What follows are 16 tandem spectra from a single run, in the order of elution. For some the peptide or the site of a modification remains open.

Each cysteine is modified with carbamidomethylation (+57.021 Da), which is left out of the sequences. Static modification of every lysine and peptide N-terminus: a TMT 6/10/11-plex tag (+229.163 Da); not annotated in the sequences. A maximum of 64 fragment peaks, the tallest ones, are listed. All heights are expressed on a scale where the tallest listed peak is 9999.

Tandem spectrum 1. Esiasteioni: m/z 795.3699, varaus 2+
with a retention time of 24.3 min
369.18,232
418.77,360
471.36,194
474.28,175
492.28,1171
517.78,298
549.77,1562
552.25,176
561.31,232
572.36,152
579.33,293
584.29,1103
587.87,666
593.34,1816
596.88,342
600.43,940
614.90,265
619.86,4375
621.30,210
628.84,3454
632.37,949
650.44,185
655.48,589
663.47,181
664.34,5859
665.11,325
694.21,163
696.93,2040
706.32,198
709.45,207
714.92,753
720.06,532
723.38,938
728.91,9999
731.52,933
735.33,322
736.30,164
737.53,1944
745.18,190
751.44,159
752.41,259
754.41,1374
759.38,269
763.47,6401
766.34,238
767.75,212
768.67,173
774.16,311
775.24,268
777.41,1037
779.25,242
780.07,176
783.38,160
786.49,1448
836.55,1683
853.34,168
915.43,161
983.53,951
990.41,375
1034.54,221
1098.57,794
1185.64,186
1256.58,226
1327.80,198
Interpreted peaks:
y(5) 492.28
y(7) +M(ox)D 754.41
y(9) +HV 990.41
b(2) +QL 471.36
b(3) +E 600.43
b(4) +H 737.53
b(5) +V 836.55
b(6) +M(ox) 983.53
b(7) +D 1098.57
b(7)^2 549.77
b(8) +S 1185.64
b(8)^2 593.34
b(9) +A 1256.58
b(9)^2 628.84
b(10)^2 +A 664.34
b(11)^2 +E 728.91
b(9)-18^2 619.86
a(4) 709.45
prec-18^2 786.49
Putative IDs:
  QLEHVM(ox)DSAAED | 0.99
PTMs: oxidation on M6
Mass error: +0.7 ppm
Cleavages seen: 10 of 11
Order taken from the database: Q1-L2

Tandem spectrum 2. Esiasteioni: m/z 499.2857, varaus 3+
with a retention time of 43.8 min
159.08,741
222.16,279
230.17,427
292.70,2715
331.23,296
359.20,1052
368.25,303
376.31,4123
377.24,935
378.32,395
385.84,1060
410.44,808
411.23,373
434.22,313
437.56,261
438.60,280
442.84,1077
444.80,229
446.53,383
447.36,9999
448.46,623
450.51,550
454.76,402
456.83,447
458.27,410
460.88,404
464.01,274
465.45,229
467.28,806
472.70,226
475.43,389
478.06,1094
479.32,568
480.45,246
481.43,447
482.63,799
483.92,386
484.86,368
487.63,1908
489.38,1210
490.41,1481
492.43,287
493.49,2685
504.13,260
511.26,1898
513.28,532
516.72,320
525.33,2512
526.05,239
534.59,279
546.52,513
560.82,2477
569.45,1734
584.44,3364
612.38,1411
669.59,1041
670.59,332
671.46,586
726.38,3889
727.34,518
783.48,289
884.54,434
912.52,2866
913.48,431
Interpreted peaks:
y(1) +K 376.31
y(2) +A 447.36
y(3) +H 584.44
y(3)^2 292.70
y(4)^2 +W 385.84
y(5) +N 884.54
y(5)^2 442.84
y(6)^2 +V 492.43
y(8)^2 +PG 569.45
b(1) +E 359.20
b(3) +PG 513.28
b(4) +V 612.38
b(5) +N 726.38
b(6) +W 912.52
b(6)^2 456.83
b(7)^2 +H 525.33
b(8)^2 +A 560.82
a(1) 331.23
prec-18^3 493.49
imm. W 159.08
y(1) 13C 377.24
y(2) 13C 448.46
b(5) 13C 727.34
b(6) 13C 913.48
Putative IDs:
  EPGVNWHAK | 0.99
PTMs: only the fixed ones
Mass error: +0.3 ppm
Cleavages seen: 7 of 8
Order taken from the database: P2-G3

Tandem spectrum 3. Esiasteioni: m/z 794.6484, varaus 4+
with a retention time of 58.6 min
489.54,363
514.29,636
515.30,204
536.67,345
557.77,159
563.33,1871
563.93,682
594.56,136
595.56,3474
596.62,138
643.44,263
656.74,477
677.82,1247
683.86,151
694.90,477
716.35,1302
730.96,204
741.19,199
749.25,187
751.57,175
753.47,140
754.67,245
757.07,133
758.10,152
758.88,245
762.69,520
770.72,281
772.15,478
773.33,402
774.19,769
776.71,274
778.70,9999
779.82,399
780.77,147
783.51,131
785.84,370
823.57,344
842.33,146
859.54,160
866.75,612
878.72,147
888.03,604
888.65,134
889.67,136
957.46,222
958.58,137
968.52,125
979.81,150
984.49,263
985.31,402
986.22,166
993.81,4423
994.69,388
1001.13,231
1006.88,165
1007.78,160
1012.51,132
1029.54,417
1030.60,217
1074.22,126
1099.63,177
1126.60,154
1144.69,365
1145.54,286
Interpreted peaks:
y(4) 514.29
y(5) +E 643.44
y(8) +QEE 1029.54
y(17)^2 993.81
b(3) +VSM(ox) 563.33
b(7)^2 595.56
b(10)^2 +PLR 778.70
b(15)^3 677.82
b(16)^3 +D 716.35
y(8) 13C 1030.60
Putative IDs:
  VSM(ox)GKPDPLRDSGTDDQEEEPLER with an M+1 precursor | 0.99
PTMs: oxidation on M3
Cleavages seen: 7 of 23
Order taken from the database: V1-M3, G4-D7, P8-R10, D11-D15, Q17-E19, P21-R24

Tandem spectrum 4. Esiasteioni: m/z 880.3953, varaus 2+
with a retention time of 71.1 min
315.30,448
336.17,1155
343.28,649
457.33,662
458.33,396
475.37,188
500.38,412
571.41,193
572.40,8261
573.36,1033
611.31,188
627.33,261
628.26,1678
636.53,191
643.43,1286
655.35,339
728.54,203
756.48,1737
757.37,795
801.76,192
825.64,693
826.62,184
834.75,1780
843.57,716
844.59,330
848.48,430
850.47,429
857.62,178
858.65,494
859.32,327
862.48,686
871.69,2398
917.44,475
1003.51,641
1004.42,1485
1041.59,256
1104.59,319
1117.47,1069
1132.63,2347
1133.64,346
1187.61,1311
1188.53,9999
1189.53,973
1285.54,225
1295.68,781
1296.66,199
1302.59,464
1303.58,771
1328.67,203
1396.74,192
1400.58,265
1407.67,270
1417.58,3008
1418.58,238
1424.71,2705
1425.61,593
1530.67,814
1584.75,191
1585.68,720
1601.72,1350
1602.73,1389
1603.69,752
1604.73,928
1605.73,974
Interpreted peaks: -
Putative IDs: none found

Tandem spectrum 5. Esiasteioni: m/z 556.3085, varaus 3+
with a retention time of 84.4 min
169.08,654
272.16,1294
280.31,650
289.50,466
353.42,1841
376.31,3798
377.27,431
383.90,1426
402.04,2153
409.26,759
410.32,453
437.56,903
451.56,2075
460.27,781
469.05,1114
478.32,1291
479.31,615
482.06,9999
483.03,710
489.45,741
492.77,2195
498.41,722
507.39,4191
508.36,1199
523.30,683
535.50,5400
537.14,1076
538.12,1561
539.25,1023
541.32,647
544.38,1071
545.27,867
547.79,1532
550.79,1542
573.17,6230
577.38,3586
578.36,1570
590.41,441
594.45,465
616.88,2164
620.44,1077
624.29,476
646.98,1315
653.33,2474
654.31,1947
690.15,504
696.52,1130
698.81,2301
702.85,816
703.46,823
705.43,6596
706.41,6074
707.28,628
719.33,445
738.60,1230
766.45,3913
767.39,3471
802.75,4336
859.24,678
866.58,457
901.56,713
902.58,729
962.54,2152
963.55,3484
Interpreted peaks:
y(2) +PR 272.16
y(3) +H 409.26
y(5) +DE 653.33
y(6) +L 766.45
y(6)^2 383.90
y(8) +PV 962.54
y(8)^2 482.06
b(1) +F 377.27
b(2) +T 478.32
b(3) +V 577.38
b(4) +Q 705.43
b(4)^2 353.42
b(6) +PV 901.56
b(6)^2 451.56
b(10)^2 698.81
b(2)-18 460.27
b(3) 13C 578.36
Putative IDs:
  FTVQPVLDEHPR | 0.99
PTMs: only the fixed ones
Mass error: -0.3 ppm
Cleavages seen: 8 of 11
Order taken from the database: P5-V6, D8-E9, P11-R12

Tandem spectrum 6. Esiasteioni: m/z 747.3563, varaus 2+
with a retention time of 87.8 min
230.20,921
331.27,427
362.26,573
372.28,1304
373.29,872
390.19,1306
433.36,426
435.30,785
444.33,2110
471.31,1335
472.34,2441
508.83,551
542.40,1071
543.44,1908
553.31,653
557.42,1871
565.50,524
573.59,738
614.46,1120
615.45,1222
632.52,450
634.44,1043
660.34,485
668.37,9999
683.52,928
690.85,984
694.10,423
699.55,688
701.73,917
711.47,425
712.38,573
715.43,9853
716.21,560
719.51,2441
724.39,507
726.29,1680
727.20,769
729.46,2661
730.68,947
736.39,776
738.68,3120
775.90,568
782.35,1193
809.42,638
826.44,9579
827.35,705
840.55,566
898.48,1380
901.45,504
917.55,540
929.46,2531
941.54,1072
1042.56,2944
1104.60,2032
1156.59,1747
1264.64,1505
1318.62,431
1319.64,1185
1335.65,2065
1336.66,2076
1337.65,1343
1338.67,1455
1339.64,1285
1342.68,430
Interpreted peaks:
y(4) 565.50
y(5) +F 712.38
y(6) +N 826.44
y(7) +D 941.54
y(7)^2 471.31
y(8) +Y 1104.60
b(1) +C 390.19
b(2) +Y 553.31
b(3) +D 668.37
b(4) +N 782.35
b(5) +F 929.46
b(6) +I 1042.56
b(7) +N 1156.59
b(8) +Y 1319.64
y(3)-17 435.30
y(6)-17 809.42
a(1) 362.26
a(5) 901.45
prec-18^2 738.68
y(6) 13C 827.35
Putative IDs:
  CYDNFINYR | 0.99
PTMs: only the fixed ones
Mass error: +0.6 ppm
Cleavages seen: 8 of 8
Order taken from the database: none

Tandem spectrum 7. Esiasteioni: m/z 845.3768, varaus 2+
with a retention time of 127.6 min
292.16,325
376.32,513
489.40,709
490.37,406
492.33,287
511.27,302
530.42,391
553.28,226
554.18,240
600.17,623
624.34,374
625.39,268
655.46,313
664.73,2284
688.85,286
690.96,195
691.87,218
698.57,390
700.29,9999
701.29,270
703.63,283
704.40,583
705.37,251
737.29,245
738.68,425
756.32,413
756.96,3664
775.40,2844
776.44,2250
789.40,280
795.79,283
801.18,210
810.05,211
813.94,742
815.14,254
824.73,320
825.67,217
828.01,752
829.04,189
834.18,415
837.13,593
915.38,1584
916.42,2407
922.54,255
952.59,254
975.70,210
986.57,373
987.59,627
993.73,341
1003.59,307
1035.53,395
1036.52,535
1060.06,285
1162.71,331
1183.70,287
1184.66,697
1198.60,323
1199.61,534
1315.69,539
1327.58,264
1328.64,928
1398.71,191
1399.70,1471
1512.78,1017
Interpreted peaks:
y(2) +LC 292.16
y(4) +EA 492.33
y(5) +Y 655.46
y(7) +PY 915.38
y(8) +A 986.57
b(4) 704.40
b(5) +A 775.40
b(7) +PY 1035.53
b(8) +Y 1198.60
b(10) +EA 1398.71
y(11)-17 1328.64
b(4) 13C 705.37
Putative IDs:
  DNNMAPYYEALC | 0.99
PTMs: only the fixed ones
Mass error: +0.8 ppm
Cleavages seen: 5 of 11
Order taken from the database: D1-M4, P6-Y7, E9-A10, L11-C12

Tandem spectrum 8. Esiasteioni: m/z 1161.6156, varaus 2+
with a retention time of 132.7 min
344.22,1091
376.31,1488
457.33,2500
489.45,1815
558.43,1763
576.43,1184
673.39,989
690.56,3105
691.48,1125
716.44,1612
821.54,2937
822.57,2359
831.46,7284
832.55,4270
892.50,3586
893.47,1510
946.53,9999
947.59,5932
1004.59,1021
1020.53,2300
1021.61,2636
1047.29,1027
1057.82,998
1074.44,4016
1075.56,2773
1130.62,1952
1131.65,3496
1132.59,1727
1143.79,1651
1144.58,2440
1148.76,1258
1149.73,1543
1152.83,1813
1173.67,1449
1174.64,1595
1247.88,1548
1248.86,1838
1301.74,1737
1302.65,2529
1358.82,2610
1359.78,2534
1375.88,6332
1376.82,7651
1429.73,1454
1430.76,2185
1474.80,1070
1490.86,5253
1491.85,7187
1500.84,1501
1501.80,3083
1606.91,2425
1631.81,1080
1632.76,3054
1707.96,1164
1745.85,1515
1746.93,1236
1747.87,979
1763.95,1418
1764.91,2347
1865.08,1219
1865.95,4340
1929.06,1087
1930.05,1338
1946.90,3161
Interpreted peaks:
y(1) +K 376.31
y(2) +L 489.45
y(3) +S 576.43
y(4) +N(deam) 691.48
y(7) +QAM 1021.61
y(8) +Q 1149.73
y(9) +V 1248.86
y(10) +Q 1376.82
y(11) +D 1491.85
y(12) +D 1606.91
y(13) +T 1707.96
y(14) +G 1764.91
y(15) +T 1865.95
b(1) +N 344.22
b(2) +I 457.33
b(3) +T 558.43
b(5) +GT 716.44
b(6) +D 831.46
b(7) +D 946.53
b(8) +Q 1074.44
b(9) +V 1173.67
b(10) +Q 1301.74
b(11) +Q 1429.73
b(12) +A 1500.84
b(13) +M 1631.81
b(16) +N(deam)SL 1946.90
y(4)-18 673.39
y(7)-17 1004.59
y(10)-18 1358.82
y(11)-17 1474.80
b(16)-18 1929.06
prec-18^2 1152.83
b(6) 13C 832.55
b(7) 13C 947.59
b(8) 13C 1075.56
b(16)-18 13C 1930.05
Putative IDs:
  NITGTDDQVQQAMN(deam)SLK | 0.60
  NITGTDDQVQQAMNSLK with an M+1 precursor | 0.15
  NITGTDDQVQQ(deam)AMNSLK | 0.10
Deamidation and a 13C precursor both add about 1 Da.

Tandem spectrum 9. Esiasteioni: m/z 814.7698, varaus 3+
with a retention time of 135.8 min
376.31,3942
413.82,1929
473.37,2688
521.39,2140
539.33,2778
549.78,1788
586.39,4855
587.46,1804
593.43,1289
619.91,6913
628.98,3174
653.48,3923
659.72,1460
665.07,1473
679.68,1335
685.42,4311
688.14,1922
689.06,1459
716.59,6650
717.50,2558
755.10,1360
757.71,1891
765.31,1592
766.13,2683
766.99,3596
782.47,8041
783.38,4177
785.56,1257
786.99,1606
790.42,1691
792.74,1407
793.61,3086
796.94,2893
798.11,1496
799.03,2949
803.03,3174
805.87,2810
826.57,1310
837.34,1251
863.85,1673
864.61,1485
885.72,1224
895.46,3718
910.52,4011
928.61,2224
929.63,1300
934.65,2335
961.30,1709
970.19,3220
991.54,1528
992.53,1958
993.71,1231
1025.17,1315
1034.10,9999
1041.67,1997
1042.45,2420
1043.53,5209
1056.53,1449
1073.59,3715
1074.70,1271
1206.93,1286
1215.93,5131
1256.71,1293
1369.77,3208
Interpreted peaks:
y(1) +K 376.31
y(2) +Y 539.33
y(3) +N 653.48
y(4) +E 782.47
y(5) +Q 910.52
y(6) +Y 1073.59
y(13)^2 863.85
b(5) 716.59
b(8) +PDL 1041.67
b(9)^2 +G 549.78
b(10)^2 +S 593.43
b(11) +A 1256.71
b(11)^2 628.98
b(12) +L 1369.77
b(12)^2 685.42
b(13)^2 +Y 766.99
b(15)^2 +QE 895.46
b(17)^2 +NY 1034.10
y(6)-17 1056.53
b(11)-18^2 619.91
b(17)-18^2 1025.17
a(6) 785.56
y(2)-18 or b(8)^2 521.39
b(5) 13C 717.50
y(4) 13C 783.38
y(6) 13C 1074.70
Putative IDs:
  SLGTQPDLGSALYQENYK | 0.99
PTMs: only the fixed ones
Mass error: +1.3 ppm
Cleavages seen: 11 of 17
Order taken from the database: S1-Q5, P6-L8

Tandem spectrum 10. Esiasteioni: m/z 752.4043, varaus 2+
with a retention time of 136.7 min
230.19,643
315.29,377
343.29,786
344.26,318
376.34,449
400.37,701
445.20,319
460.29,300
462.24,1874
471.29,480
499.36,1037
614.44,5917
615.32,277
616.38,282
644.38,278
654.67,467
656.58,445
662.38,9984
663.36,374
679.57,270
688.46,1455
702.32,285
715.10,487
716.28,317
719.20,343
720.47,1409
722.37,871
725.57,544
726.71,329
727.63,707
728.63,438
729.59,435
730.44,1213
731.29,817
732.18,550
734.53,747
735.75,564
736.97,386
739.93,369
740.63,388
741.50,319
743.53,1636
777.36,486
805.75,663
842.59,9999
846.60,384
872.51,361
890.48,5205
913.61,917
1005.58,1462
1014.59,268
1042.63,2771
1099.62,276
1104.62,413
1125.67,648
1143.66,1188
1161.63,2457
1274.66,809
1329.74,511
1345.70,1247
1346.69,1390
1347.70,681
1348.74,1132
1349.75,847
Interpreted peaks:
y(3) +TWR 462.24
y(5) +AQ(deam) 662.38
y(6) +D 777.36
y(7) +L 890.48
y(8) +D 1005.58
y(9) +V 1104.62
y(10) +G 1161.63
b(2) +LG 400.37
b(3) +V 499.36
b(4) +D 614.44
b(5) +L 727.63
b(6) +D 842.59
b(7) +A 913.61
b(8) +Q(deam) 1042.63
b(9) +T 1143.66
b(10) +W 1329.74
y(3)-17 445.20
y(5)-18 644.38
y(7)-18 872.51
b(9)-18 1125.67
a(1) 315.29
a(8) 1014.59
prec-18^2 743.53
b(4) 13C 615.32
y(5) 13C 663.36
b(5) 13C 728.63
Putative IDs:
  LGVDLDAQ(deam)TWR | 0.99
PTMs: deamidation on Q8
Mass error: +0.6 ppm
Cleavages seen: 10 of 10
Order taken from the database: none

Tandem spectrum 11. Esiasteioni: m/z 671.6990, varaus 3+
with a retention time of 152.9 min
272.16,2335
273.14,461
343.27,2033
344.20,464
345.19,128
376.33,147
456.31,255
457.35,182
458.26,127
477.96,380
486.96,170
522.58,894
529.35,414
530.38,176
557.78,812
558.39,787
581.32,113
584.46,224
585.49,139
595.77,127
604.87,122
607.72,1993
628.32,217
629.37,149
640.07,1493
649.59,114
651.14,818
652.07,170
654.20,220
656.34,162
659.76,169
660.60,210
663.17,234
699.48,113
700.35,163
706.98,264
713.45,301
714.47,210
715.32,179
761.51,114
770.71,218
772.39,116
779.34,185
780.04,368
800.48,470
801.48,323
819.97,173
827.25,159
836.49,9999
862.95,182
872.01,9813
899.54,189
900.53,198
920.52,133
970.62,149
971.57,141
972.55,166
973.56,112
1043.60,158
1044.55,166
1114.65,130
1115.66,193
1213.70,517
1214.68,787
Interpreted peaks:
y(2) +PR 272.16
y(3) +A 343.27
y(4) +L 456.31
y(5) +Q 584.46
y(6) +Q(deam) 713.45
y(7) +S 800.48
y(9) +AV 970.62
b(8)^2 522.58
b(9) +A 1114.65
b(9)^2 557.78
b(10) +V 1213.70
b(10)^2 607.72
b(11)^2 +S 651.14
Putative IDs:
  DLDQASLAAVSQ(deam)QLAPR | 0.70
  DLDQASLAAVSQQ(deam)LAPR | 0.20
Positional isomers that this scan does not fully resolve.

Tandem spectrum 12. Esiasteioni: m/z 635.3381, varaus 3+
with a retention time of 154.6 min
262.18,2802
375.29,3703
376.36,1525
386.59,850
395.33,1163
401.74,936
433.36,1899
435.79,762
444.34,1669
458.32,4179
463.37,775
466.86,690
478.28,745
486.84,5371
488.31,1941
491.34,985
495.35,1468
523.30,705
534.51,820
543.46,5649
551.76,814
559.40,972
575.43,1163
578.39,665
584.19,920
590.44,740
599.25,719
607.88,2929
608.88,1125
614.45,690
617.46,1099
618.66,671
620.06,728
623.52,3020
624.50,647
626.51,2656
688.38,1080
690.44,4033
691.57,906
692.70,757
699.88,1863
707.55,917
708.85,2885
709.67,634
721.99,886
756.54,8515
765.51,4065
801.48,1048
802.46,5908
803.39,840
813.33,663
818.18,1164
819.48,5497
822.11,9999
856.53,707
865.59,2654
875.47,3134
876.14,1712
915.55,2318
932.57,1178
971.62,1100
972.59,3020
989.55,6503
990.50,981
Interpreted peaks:
y(2) +SR 262.18
y(3) +L 375.29
y(4) +L 488.31
y(5) +S 575.43
y(6) +D 690.44
y(7) +Q(deam) 819.48
y(8) +L 932.57
y(8)^2 466.86
y(9) +G 989.55
y(9)^2 495.35
y(10)^2 +I 551.76
b(3) +TPM 559.40
b(4) +E 688.38
b(5) +N 802.46
b(6) +I 915.55
b(7) +G 972.59
b(7)^2 486.84
b(8)^2 +L 543.46
b(9)^2 +Q(deam) 607.88
b(11)^2 +DS 708.85
b(12)^2 +L 765.51
b(13)^2 +L 822.11
b(14)^2 +S 865.59
y(7)-18 801.48
b(8)-18^2 534.51
b(11)-18^2 699.88
b(12)-18^2 756.54
b(14)-18^2 856.53
y(6) 13C 691.57
b(5) 13C 803.39
y(9) 13C 990.50
Putative IDs:
  TPMENIGLQ(deam)DSLLSR | 0.99
PTMs: deamidation on Q9
Mass error: +0.1 ppm
Cleavages seen: 12 of 14
Order taken from the database: T1-M3

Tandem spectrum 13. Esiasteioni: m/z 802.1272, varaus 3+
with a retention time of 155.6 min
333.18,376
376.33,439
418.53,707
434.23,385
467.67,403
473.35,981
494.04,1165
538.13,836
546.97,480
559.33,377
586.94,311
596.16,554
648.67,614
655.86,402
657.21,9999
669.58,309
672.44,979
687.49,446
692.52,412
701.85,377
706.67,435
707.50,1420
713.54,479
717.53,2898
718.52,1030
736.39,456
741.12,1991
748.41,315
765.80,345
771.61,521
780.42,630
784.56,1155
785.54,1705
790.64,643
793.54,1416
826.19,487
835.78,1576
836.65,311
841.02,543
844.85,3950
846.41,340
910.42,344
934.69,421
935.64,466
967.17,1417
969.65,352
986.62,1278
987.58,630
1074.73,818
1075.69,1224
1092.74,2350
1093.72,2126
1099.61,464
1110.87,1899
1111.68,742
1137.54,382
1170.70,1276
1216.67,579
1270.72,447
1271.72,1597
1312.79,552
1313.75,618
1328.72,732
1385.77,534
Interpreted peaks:
y(1) +K 376.33
y(2) +P 473.35
y(4) +PF 717.53
y(10) 1312.79
y(10)^2 657.21
y(11)^2 +T 707.50
y(13)^2 +VG 785.54
b(4) 706.67
b(5)^2 +E 418.53
b(6) +V 934.69
b(8) +GT 1092.74
b(8)^2 546.97
b(13)^2 780.42
b(14)^2 +Q 844.85
b(8)-18 1074.73
b(8)-18^2 538.13
b(5) or b(14)-18^2 835.78
y(4) 13C 718.52
Putative IDs:
  LHIIEVGTPPTGN(deam)QPFPK | 0.45
  LHIIEVGTPPTGNQ(deam)PFPK | 0.40
Positional isomers that this scan does not fully resolve.

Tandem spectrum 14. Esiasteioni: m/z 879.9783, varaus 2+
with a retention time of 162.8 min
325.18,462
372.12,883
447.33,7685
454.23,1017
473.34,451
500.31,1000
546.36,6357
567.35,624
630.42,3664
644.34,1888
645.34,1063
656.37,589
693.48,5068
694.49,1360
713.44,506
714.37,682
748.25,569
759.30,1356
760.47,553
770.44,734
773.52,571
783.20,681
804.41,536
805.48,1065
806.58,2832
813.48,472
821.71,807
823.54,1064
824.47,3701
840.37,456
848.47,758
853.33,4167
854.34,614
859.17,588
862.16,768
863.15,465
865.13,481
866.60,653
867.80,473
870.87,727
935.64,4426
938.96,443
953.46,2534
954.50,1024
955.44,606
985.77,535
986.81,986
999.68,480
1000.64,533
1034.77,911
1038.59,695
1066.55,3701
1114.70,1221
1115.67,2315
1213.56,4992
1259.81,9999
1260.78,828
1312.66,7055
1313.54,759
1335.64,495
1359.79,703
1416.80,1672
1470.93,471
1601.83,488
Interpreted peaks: -
Putative IDs: no reliable match

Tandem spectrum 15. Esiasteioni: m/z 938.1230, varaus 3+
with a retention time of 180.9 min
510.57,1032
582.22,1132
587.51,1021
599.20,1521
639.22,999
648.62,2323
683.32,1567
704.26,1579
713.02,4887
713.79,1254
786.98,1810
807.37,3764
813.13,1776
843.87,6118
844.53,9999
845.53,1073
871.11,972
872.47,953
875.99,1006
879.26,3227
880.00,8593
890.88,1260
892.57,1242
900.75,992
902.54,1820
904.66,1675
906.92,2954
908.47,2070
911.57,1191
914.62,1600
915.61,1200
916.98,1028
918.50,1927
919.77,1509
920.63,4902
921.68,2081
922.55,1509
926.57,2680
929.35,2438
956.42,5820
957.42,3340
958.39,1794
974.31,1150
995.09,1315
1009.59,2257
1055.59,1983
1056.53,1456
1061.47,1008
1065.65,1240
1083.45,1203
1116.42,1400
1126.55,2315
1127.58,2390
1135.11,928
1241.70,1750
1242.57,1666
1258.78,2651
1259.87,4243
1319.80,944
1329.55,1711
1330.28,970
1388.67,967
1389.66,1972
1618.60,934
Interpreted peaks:
y(4) 582.22
y(5) +T 683.32
y(7) +CL 956.42
y(8) +V 1055.59
y(9) +A 1126.55
y(10) +D 1241.70
y(11) +F 1388.67
y(13) +TQ(deam) 1618.60
b(1) +K 587.51
b(4) +PES 900.75
b(7)^2 +FFT 648.62
b(8)^2 +Q(deam) 713.02
b(10)^2 +FD 843.87
b(11)^2 +A 879.26
b(12)^2 +V 929.35
b(15)^2 +CLT 1116.42
b(18)^2 +CCS 1319.80
y(7) 13C 957.42
y(8) 13C 1056.53
y(10) 13C 1242.57
Putative IDs:
  KPESFFTQ(deam)FDAVCLTCCSR | 0.95
PTMs: deamidation on Q8
Mass error: +1.3 ppm
Cleavages seen: 12 of 18
Order taken from the database: P2-S4, C13-L14, C16-S18

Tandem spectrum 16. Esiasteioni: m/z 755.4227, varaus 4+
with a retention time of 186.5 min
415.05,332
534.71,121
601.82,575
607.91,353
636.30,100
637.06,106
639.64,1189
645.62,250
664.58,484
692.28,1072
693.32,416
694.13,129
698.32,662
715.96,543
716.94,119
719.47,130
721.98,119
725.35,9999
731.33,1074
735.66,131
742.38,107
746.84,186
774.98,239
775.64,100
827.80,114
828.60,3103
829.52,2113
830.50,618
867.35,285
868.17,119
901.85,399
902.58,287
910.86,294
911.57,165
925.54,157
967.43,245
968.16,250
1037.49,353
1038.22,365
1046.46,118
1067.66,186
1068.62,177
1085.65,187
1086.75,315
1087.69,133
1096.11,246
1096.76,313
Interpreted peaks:
y(7) 731.33
y(8) +P 828.60
b(11)^2 774.98
b(18)^2 1096.11
y(8) 13C 829.52
Putative IDs:
  YGIRPEN(deam)VIIYGQSIGTVPSVDLAAR | 0.45
  YGIRPENVIIYGQSIGTVPSVDLAAR with an M+1 precursor | 0.40
Deamidation and a 13C precursor both add about 1 Da.

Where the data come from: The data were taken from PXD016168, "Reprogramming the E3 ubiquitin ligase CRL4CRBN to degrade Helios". The sample was taken from Homo sapiens. Digestion was done with trypsin. MS/MS on Orbitrap Fusion Lumos, fragmentation by CID. MS2 resolution: low (0.5 m/z tolerance).